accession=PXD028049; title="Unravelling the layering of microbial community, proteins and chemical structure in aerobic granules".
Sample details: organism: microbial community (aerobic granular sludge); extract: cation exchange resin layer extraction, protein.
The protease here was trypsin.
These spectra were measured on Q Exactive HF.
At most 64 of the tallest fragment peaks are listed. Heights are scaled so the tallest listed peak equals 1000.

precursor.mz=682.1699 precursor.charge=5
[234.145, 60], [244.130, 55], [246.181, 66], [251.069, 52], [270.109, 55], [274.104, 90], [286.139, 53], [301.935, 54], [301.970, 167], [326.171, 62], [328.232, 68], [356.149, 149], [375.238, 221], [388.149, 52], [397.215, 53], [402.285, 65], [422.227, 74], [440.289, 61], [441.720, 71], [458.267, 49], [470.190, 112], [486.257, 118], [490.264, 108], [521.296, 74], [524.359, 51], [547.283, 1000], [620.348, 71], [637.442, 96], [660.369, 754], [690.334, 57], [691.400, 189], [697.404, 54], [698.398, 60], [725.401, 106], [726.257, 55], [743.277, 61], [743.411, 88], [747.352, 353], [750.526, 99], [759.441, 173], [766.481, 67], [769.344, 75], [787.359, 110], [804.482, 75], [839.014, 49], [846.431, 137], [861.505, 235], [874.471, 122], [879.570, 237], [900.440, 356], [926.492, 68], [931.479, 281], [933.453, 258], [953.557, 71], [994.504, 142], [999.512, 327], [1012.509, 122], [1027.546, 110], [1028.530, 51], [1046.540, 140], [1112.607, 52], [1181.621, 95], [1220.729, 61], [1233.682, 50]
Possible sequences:
* KAKPVLLEPIMKVEVETPEENTGDVIGDLSR, 0.90
Modified residues: none; Formula: C149H252N38O50S; Calculated monoisotopic mass: 3405.8065 Da; Mass error: +1.9 ppm; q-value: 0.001; Precursor neutral mass: 3405.813 Da
Ions assigned: 274.104 int. TGD, 286.139 int. IGD, 328.232 b3, 356.149 int. PEE, 375.238 y3, 388.149 int. NTGD, 440.289 b8²⁺, 470.190 int. PEEN, 490.264 y4, 524.359 b5, 547.283 y5, 637.442 b6, 660.369 y6, 750.526 b7, 759.441 y7, 874.471 y8, 879.570 b8, 931.479 y9, 953.557 b17²⁺, 1220.729 b11